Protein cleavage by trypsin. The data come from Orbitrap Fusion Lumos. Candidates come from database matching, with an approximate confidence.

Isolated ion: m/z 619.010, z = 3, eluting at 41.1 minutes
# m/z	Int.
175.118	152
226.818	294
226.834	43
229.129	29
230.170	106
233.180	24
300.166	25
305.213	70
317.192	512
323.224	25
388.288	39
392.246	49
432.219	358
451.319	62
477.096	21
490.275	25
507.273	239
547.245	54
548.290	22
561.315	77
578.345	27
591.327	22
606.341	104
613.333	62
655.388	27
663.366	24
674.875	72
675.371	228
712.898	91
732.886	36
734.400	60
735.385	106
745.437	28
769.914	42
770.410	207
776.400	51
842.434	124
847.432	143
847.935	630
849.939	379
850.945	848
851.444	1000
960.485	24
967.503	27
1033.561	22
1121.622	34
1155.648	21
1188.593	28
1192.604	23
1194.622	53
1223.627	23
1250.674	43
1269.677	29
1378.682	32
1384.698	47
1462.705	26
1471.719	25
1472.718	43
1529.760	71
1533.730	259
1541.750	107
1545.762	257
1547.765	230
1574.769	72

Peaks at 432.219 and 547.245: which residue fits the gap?
Taking the difference yields 115.026, in agreement with aspartate (D), residue mass 115.027.

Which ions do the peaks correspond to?
175.118 y1 | 229.129 y2-17 | 300.166 y3-17 | 305.213 whole tag | 317.192 y3 | 392.246 b1 | 432.219 y4 | 490.275 y6(2+) | 507.273 b2 | 547.245 y5 | 561.315 y8(2+) | 578.345 a3 | 606.341 b3 | 613.333 precursor-17(3+) | 663.366 internal-K[TMTpro]DD | 674.875 y10(2+) | 734.400 b4 | 769.914 b9(2+) | 1033.561 y7-17 | 1121.622 y8

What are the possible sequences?
[TMTpro]-SDVQAAK[TMTpro]DDAAR (confident, 99%)

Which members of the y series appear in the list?
y1, y3, y4, y5, y6, y8 and y10.

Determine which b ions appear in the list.
b1, b2, b3, b4 and b9.

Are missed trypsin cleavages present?
1: after K7.